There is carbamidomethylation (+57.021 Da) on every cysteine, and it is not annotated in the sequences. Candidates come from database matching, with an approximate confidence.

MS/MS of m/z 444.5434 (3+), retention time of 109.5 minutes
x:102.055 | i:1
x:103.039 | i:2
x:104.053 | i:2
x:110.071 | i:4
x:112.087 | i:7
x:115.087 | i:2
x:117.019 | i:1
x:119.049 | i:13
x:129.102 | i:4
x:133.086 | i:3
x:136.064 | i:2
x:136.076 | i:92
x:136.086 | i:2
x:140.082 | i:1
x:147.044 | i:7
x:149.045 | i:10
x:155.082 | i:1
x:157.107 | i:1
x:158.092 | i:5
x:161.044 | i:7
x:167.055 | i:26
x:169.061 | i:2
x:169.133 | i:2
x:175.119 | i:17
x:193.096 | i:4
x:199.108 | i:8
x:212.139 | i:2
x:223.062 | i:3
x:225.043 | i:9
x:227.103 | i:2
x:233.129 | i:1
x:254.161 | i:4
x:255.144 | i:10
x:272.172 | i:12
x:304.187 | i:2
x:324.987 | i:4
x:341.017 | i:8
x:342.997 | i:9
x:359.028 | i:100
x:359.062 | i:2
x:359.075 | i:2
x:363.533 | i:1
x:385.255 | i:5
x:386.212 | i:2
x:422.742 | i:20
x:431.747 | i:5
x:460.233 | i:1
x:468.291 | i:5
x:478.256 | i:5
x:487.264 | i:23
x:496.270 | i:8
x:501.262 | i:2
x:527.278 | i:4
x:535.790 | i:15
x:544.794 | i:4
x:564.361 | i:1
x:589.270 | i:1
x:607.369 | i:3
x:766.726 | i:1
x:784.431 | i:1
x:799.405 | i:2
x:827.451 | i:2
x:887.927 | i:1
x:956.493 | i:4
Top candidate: YPEGYRT[+79.9663]LPR
Certainty: 0.98
Runners-up: none found
Modifications: phosphorylation on T7
Chemical formula: C57H87N16O19P
Protein: Pleckstrin homology domain-containing family A member 5 (PLEKHA5, Q9HAU0)
Location: 454-463
Measured neutral mass: 1330.608 Da
Order taken from the database: Y1-T7
Identified fragments: 102.055 [imm. E], 112.087 [imm. R-NH3], 136.076 [imm. Y], 157.107 [y1-H2O], 158.092 [y1-NH3], 175.119 [y1], 199.108 [internal PE-CO], 227.103 [internal PE], 233.129 [a2], 254.161 [y2-H2O], 255.144 [y2-NH3], 272.172 [y2], 385.255 [y3], 422.742 [y7-H3PO4 2+], 468.291 [y4-H3PO4], 487.264 [y8-H3PO4 2+], 535.790 [y9-H3PO4 2+]

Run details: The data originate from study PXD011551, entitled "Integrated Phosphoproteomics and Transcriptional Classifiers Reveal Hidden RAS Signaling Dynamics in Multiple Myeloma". In terms of species, the sample is from Homo sapiens. The peptides come from proteins digested with trypsin. Instrument: Q Exactive Plus, HCD.